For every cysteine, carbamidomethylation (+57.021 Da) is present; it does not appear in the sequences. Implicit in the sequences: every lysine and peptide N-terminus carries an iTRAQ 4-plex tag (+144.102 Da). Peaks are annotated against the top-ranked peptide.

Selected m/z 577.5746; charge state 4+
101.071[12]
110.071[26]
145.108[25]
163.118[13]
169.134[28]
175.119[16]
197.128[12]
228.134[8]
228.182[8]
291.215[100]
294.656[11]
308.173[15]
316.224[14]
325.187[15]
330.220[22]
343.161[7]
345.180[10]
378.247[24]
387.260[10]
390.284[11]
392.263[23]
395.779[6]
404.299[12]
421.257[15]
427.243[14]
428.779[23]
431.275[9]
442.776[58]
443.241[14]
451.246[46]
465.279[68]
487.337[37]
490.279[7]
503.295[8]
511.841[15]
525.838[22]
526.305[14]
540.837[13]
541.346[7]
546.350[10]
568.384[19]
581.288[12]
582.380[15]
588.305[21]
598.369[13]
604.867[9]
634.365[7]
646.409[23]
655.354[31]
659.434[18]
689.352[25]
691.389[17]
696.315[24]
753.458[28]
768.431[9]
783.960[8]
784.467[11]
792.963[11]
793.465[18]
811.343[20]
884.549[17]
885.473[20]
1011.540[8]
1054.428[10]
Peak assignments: 101.071: imm Q, 110.071: imm H, 145.108: intact tag, 291.215: y1, 294.656: y3²⁺, 325.187: int QPV, 330.220: b3²⁺, 343.161: int QVD, 345.180: y4²⁺, 442.776: b5²⁺, 443.241: y6²⁺, 451.246: y2, 540.837: b7²⁺, 546.350: b2, 588.305: y3, 604.867: b8²⁺, 659.434: b3, 689.352: y4, 884.549: b5, 885.473: y6
Ranking:
#1 EKLPQPVQVDPVTHCK (near certain)
Modifications: only the fixed ones
Calculated monoisotopic mass: 2306.2782 Da
Matched intensity: 40%
Bonds covered: 10 of 15
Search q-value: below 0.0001
Protein: Integrin beta-1 (Itgb1, P09055)
Protein positions: 677-692
Order not shown by the fragments: E1-K2, P4-Q5, P6-V7, V9-D10, P11-V12

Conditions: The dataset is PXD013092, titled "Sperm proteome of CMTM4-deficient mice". Material from Mus musculus was analysed. Pooled sperm proteins reduced with DTT, alkylated with iodoacetamide, trypsin digested overnight, iTRAQ labelled; analysed on a Q Exactive. The sample: material: sperm; itraq mix: Cmtm4 knockout and wild type. Enzyme used for proteolysis: trypsin. The data come from Q Exactive.